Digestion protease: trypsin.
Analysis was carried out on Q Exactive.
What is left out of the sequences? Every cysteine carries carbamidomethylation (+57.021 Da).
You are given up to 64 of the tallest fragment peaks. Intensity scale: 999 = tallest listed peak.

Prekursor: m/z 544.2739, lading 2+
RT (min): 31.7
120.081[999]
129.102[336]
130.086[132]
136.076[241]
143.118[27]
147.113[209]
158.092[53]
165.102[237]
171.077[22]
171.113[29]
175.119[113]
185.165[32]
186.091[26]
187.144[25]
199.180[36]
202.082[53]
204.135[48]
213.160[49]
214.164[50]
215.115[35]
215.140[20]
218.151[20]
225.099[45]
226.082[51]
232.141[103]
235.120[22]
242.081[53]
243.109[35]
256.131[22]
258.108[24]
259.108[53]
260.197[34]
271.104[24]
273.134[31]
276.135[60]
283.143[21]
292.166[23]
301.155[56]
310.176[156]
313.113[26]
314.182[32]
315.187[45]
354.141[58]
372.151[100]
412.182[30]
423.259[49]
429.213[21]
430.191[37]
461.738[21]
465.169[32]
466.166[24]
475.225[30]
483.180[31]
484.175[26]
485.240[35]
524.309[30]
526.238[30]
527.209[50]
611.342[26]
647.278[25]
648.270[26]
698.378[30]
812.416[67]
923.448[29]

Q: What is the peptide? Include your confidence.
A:
* FQNSSTIYK, 0.99

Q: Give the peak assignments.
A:
* 147.11 = y1
* 310.18 = y2
* 423.26 = y3
* 524.31 = y4
* 611.34 = y5
* 698.38 = y6
* 812.42 = y7
* 276.14 = b2
* 129.10 = y1-H2O
* 130.09 = y1-NH3
* 292.17 = y2-H2O
* 923.45 = y8-NH3
* 461.74 = y8-H2O++
* 259.11 = b2-NH3
* 647.28 = b6-H2O
* 648.27 = b6-NH3
* 187.14 = TI-CO internal
* 202.08 = NS internal
* 215.12 = QN-CO internal
* 215.14 = TI internal
* 243.11 = QN internal
* 120.08 = Imm-F
* 136.08 = Imm-Y

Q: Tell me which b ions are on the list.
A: b2.

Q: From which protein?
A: Chemotaxis protein CheA (cheA, F7IW68), residues 380 to 388.

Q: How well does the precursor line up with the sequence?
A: By calculation the m/z is 544.2746, which means an error of -1.2 ppm.